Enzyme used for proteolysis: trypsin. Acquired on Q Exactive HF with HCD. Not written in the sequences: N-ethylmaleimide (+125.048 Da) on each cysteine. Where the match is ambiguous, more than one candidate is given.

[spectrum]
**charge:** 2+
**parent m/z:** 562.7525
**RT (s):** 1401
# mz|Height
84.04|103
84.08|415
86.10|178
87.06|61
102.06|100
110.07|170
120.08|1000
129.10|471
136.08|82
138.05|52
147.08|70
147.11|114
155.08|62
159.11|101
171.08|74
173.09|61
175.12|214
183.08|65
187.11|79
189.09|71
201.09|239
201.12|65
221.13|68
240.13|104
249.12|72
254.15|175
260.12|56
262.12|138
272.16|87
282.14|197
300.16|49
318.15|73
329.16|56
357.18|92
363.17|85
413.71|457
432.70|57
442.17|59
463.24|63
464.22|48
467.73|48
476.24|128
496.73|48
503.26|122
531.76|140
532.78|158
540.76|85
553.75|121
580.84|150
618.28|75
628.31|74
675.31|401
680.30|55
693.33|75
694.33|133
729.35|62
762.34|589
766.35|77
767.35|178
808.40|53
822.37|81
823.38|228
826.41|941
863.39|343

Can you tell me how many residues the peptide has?
Residue count: 11.

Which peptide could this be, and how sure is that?
#1 GGFTSGDQAER (confidence 99%)

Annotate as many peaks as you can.
immonium E-H2O = 84.04, a2 = 87.06, immonium E = 102.06, immonium F = 120.08, y1 = 175.12, b3 = 262.12, b4 = 363.17, y9-H2O++ = 496.73, y4 = 503.26, parent-H2O++ = 553.75, y5 = 618.28, y6 = 675.31, y7 = 762.34, y8 = 863.39

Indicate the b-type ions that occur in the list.
b3 and b4.

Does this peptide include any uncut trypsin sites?
None present.

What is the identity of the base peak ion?
m/z 120.08 is due to immonium F, that is, the immonium ion of phenylalanine.